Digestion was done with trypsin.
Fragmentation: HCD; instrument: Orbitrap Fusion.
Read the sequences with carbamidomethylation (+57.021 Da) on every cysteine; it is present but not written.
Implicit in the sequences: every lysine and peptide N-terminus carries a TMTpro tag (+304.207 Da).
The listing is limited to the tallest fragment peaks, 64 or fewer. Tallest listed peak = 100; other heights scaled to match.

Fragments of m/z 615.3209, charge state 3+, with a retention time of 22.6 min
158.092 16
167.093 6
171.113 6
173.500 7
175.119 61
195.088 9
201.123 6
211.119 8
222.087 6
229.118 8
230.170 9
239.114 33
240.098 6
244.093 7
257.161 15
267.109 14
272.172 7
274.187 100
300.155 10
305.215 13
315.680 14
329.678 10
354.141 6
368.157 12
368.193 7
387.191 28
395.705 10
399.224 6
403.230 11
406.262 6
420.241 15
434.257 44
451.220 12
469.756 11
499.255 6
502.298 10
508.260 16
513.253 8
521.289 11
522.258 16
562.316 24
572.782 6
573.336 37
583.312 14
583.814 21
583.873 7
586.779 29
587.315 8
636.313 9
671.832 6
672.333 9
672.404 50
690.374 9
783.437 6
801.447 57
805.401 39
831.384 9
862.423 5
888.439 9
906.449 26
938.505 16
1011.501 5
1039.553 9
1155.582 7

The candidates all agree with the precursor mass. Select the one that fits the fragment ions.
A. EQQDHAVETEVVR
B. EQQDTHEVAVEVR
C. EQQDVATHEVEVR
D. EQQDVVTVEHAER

Option B. Tally of matched b and y ions: 9 for A, 19 for B, 10 for C and 6 for D.

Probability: 99%
Annotated peaks:
mz,ion
158.092,y1-NH3
171.113,int. VA
175.119,y1
201.123,int. EV-CO
211.119,int. TH-CO
229.118,int. EV
239.114,int. TH
244.093,int. QD
257.161,y2-NH3
267.109,int. HE
274.187,y2
300.155,int. EVA
305.215,cleaved tag
354.141,int. DTH
368.157,int. THE
399.224,int. EVAV
403.230,y3
406.262,a1
434.257,b1
469.756,y8(2+)
502.298,y4
513.253,b6-H2O(2+)
522.258,b6(2+)
562.316,b2
573.336,y5
586.779,b7(2+)
636.313,b8(2+)
671.832,b9(2+)
672.333,b9(2+) isotope
672.404,y6
690.374,b3
783.437,y7-H2O
801.447,y7
805.401,b4
888.439,b5-H2O
906.449,b5
938.505,y8
1039.553,y9